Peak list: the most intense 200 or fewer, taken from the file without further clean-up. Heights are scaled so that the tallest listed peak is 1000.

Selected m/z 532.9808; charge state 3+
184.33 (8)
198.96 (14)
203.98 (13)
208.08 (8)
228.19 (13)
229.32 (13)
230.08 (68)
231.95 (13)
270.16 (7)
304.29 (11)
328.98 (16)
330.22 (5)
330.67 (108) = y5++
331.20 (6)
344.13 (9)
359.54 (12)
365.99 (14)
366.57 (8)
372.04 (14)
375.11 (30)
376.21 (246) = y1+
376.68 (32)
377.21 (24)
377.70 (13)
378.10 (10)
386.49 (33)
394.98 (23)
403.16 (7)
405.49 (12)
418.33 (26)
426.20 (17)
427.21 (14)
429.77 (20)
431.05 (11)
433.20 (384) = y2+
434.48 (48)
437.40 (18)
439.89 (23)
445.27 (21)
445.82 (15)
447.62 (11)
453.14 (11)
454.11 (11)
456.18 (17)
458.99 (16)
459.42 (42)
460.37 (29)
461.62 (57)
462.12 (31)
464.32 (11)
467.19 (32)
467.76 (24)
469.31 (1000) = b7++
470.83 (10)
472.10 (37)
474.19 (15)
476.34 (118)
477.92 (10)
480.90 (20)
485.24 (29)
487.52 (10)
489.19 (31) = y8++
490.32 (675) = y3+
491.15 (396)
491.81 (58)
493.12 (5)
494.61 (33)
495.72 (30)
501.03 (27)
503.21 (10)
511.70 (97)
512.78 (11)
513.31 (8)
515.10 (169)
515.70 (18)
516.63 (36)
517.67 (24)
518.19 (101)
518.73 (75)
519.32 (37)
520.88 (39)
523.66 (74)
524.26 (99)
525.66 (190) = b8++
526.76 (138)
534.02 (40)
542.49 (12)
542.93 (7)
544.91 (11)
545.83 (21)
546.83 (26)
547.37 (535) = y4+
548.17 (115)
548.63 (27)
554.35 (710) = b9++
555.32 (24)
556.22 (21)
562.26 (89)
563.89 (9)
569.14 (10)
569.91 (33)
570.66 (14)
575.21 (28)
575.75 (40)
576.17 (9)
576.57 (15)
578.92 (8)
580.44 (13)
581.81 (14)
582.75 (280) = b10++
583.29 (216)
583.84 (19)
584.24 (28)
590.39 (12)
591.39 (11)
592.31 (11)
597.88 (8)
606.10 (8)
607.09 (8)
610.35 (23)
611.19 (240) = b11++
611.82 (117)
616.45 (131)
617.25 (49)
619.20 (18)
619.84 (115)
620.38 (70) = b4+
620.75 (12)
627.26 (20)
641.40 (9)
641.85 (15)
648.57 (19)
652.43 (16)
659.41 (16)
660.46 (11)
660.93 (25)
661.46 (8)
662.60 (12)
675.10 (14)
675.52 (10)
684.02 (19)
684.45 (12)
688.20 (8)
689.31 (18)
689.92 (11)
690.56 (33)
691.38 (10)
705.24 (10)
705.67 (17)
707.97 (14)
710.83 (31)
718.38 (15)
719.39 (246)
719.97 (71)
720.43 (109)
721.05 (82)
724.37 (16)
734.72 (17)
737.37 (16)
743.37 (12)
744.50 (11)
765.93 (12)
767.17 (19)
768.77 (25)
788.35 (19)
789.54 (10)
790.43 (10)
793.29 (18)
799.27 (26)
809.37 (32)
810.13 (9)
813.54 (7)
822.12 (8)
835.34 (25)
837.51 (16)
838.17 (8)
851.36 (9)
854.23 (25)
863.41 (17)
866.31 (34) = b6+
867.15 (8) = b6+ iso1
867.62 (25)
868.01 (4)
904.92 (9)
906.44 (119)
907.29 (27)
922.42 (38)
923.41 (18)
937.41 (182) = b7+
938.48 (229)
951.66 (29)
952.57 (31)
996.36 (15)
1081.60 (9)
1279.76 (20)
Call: [TMT6plex]-DFGAFVAIGGGK[TMT6plex] (0.98)
Modified residues: a TMT 6/10/11-plex tag on the N-terminus and a TMT 6/10/11-plex tag on K12; Chemical formula: C69[13C]8H119N15[15N]2O19; Theoretical neutral mass: 1595.9077 Da; Precursor mass error: +8.0 ppm; Share of listed intensity explained: 44%; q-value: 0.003; From protein: Polyribonucleotide nucleotidyltransferase (pnp, Q8X9M3); Location: 634-645; Organism: Escherichia coli; Order not fixed by the main ion series: D1-A4, F5-V6

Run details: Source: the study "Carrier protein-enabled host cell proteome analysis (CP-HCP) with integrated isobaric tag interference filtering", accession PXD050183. Sample species: Escherichia coli. Sample details: strain: DH5-alpha; material: cell lysate digest; medium: LB broth. Protease used: trypsin. Fragmentation was carried out by CID, with Orbitrap Fusion as the instrument. MS2 resolution: low (0.5 m/z tolerance).